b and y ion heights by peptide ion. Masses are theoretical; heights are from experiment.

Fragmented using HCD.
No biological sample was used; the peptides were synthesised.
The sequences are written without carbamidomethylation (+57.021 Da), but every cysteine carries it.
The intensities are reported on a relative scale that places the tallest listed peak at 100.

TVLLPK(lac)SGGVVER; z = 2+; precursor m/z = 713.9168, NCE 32
Peak: 175.12 / 14 <y_1>
Peak: 201.12 / 75 <b_2>
Peak: 304.16 / 3 <y_2>
Peak: 314.21 / 67 <b_3>
Peak: 427.29 / 6 <b_4>
Peak: 452.25 / 3 <y_8++>
Peak: 500.77 / 60 <y_9++>
Peak: 502.30 / 1 <y_4>
Peak: 524.34 / 1 <b_5>
Peak: 557.32 / 12 <y_10++>
Peak: 559.32 / 1 <y_5>
Peak: 613.86 / 1 <y_11++>
Peak: 616.34 / 4 <y_6>
Peak: 703.37 / 13 <y_7>
Peak: 724.46 / 1 <b_6>
Peak: 811.49 / 1 <b_7>
Peak: 903.49 / 6 <y_8>
Peak: 1000.54 / 100 <y_9>
Peak: 1113.63 / 14 <y_10>
Peak: 1226.71 / 5 <y_11>

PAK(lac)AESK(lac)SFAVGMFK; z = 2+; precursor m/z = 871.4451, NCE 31
Peak: 147.11 / 28 <y_1>
Peak: 169.10 / 30 <b_2>
Peak: 294.18 / 37 <y_2>
Peak: 369.21 / 100 <b_3>
Peak: 425.22 / 20 <y_3>
Peak: 428.72 / 2 <b_7++>
Peak: 440.25 / 50 <b_4>
Peak: 472.24 / 11 <b_8++>
Peak: 482.24 / 67 <y_4>
Peak: 543.79 / 1 <y_9++>
Peak: 569.29 / 32 <b_5>
Peak: 581.31 / 28 <y_5>
Peak: 587.30 / 7 <y_10++>
Peak: 651.82 / 2 <y_11++>
Peak: 652.35 / 13 <y_6>
Peak: 656.32 / 11 <b_6>
Peak: 724.86 / 1 <b_13++>
Peak: 799.42 / 16 <y_7>
Peak: 856.44 / 13 <b_7>
Peak: 886.45 / 33 <y_8>
Peak: 943.47 / 6 <b_8>
Peak: 1086.57 / 14 <y_9>
Peak: 1090.54 / 3 <b_9>
Peak: 1161.58 / 12 <b_10>
Peak: 1173.60 / 40 <y_10>
Peak: 1260.65 / 6 <b_11>
Peak: 1302.64 / 25 <y_11>
Peak: 1317.67 / 1 <b_12>
Peak: 1373.68 / 35 <y_12>
Peak: 1573.79 / 7 <y_13>

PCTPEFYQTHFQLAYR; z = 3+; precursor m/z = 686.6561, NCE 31
Peak: 175.12 / 75 <y_1>
Peak: 258.09 / 100 <b_2>
Peak: 338.18 / 28 <y_2>
Peak: 359.14 / 61 <b_3>
Peak: 409.22 / 24 <y_3>
Peak: 518.27 / 2 <y_8++>
Peak: 522.30 / 5 <y_4>
Peak: 582.30 / 6 <y_9++>
Peak: 650.36 / 28 <y_5>
Peak: 663.83 / 12 <y_10++>
Peak: 732.30 / 14 <b_6>
Peak: 737.37 / 16 <y_11++>
Peak: 797.43 / 26 <y_6>
Peak: 801.89 / 11 <y_12++>
Peak: 825.37 / 11 <b_13++>
Peak: 850.41 / 73 <y_13++>
Peak: 900.94 / 22 <y_14++>
Peak: 934.49 / 36 <y_7>
Peak: 942.42 / 6 <b_15++>
Peak: 1035.54 / 39 <y_8>
Peak: 1163.60 / 24 <y_9>
Peak: 1326.66 / 9 <y_10>
Peak: 1473.73 / 7 <y_11>
Peak: 1699.82 / 4 <y_13>

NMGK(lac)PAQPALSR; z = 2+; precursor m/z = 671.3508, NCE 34
Peak: 175.12 / 9 <y_1>
Peak: 246.09 / 16 <b_2>
Peak: 262.15 / 3 <y_2>
Peak: 303.11 / 5 <b_3>
Peak: 375.24 / 1 <y_3>
Peak: 420.24 / 3 <y_8++>
Peak: 503.23 / 3 <b_4>
Peak: 543.32 / 14 <y_5>
Peak: 671.38 / 36 <y_6>
Peak: 742.42 / 4 <y_7>
Peak: 839.47 / 100 <y_8>
Peak: 1039.59 / 3 <y_9>
Peak: 1096.61 / 16 <y_10>